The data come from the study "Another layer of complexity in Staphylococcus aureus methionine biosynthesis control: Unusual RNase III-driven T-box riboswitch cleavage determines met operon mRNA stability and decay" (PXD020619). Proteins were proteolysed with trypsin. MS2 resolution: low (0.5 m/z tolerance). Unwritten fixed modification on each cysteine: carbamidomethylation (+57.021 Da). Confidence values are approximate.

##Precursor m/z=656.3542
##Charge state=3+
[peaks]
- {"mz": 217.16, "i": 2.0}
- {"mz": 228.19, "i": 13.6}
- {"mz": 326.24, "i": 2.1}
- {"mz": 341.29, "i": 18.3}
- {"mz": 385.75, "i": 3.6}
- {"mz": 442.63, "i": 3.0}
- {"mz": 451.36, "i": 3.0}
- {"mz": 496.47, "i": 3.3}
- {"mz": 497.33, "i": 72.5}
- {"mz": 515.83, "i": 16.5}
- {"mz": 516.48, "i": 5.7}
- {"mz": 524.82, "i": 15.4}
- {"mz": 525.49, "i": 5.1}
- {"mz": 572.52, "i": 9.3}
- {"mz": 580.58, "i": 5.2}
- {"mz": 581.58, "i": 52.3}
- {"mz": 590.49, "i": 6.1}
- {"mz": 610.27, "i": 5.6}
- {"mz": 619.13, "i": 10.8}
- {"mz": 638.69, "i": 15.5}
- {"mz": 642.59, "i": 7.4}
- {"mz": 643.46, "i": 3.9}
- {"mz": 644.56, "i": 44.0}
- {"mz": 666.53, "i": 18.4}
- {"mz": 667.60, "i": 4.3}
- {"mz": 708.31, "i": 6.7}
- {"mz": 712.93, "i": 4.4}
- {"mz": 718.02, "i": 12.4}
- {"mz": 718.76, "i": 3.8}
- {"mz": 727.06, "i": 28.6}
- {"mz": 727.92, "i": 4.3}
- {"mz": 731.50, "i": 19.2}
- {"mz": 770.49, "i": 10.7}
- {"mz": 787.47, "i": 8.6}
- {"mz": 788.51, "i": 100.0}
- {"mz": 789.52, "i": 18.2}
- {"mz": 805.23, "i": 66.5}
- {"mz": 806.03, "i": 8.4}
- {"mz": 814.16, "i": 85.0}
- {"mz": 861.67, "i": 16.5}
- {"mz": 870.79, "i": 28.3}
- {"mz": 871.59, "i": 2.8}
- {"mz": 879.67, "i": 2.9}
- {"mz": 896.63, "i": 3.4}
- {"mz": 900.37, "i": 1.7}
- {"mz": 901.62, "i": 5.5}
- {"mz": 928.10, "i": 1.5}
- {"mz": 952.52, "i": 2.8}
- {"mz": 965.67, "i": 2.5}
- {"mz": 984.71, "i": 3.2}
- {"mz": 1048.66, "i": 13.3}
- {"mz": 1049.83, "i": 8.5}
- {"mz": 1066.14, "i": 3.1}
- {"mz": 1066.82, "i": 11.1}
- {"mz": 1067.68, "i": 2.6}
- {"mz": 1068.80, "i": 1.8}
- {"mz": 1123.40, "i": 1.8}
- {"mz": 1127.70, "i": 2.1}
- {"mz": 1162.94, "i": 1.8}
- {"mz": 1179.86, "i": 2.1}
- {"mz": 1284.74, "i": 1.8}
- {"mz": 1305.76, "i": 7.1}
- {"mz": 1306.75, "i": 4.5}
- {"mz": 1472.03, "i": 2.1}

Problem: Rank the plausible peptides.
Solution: {"LNLPDLPTTTIGSFPQSR(+10.01)": "99%"}

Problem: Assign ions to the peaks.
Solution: 228.19 = b2, 341.29 = b3, 451.36 = y8 2+, 497.33 = y4, 524.82 = b10-H2O 2+, 581.58 = b11-H2O 2+, 590.49 = b11 2+, 619.13 = b12 2+, 642.59 = y12-H2O 2+, 644.56 = y5, 666.53 = b6, 667.60 = b6 13C, 727.06 = b14-H2O 2+, 731.50 = y6, 770.49 = y7-H2O, 788.51 = y7, 789.52 = y7 13C, 805.23 = y15-H2O 2+, 814.16 = y15 2+, 861.67 = y16-H2O 2+, 870.79 = y16 2+, 901.62 = y8, 965.67 = b9, 984.71 = y9-H2O, 1048.66 = b10-H2O, 1049.83 = b10-H2O 13C, 1066.82 = b10, 1067.68 = b10 13C, 1179.86 = b11, 1305.76 = b13-H2O

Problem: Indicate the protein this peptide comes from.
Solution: 5-methyltetrahydropteroyltriglutamate--homocysteine methyltransferase (metE, A6QE38), residues 410 to 427.

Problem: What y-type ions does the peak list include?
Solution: y4, y5, y6, y7, y8, y15 and y16.

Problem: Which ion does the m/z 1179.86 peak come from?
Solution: The signal at m/z 1179.86 corresponds to b11, namely the first 11 residues (LNLPDLPTTTI), charge 1+.

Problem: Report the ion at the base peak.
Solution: Assignment for m/z 788.51: y7, i.e. the last 7 residues (GSFPQSR), charge 1+.